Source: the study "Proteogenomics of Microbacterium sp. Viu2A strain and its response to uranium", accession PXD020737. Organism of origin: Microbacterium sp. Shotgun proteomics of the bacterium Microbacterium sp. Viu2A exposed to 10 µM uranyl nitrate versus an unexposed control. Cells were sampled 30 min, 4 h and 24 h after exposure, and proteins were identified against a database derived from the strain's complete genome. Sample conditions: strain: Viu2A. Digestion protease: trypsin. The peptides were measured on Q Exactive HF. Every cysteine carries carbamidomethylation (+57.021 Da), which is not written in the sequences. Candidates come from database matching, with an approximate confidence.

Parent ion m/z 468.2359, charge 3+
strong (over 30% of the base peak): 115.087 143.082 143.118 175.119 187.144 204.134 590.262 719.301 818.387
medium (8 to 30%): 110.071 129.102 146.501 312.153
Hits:
1) AALDTLVEHYDR, probability 0.90
Monoisotopic mass: 1401.6888 Da; Precursor mass error: -2.1 ppm; Neutral mass: 1401.686 Da; Order not fixed by the main ion series: L3-L6, H9-D11
Peaks accounted for: 110.071 is imm. H, 115.087 is a2, 143.082 is b2, 175.119 is y1, 590.262 is y4, 719.301 is y5, 818.387 is y6